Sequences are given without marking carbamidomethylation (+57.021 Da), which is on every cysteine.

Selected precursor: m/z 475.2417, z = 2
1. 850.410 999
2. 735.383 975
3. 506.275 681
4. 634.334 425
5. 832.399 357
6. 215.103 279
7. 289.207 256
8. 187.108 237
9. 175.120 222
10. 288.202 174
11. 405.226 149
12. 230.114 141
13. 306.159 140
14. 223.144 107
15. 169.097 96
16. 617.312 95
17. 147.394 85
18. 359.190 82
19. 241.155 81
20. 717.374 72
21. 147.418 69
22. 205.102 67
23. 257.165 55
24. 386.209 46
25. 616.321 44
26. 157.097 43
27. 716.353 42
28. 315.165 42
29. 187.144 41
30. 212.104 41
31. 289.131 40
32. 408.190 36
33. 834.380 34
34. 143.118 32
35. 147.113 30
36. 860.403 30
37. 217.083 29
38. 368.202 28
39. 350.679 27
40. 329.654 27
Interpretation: VDTQTVMR 0.99
Modified residues: none
Formula: C38H68N12O14S
Mass error: -1.1 ppm
Matched intensity: 78%
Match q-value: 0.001
Neutral mass: 948.469 Da
Order taken from the database: none
Interpreted peaks:
175.120,y1
187.108,a2
212.104,int(TQ-18)
215.103,b2
217.083,int(DT)
230.114,int(TQ)
289.131,y2-17
306.159,y2
359.190,y6-18^2
405.226,y3
506.275,y4
616.321,y5-18
617.312,y5-17
634.334,y5
717.374,y6-18
735.383,y6
832.399,y7-18
850.410,y7

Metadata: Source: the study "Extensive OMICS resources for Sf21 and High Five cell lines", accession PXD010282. Organisms in this study: Spodoptera frugiperda and Trichoplusia ni. Enzymatic digestion was performed using trypsin. Charge deconvolution was applied to those fragments whose charge was readable.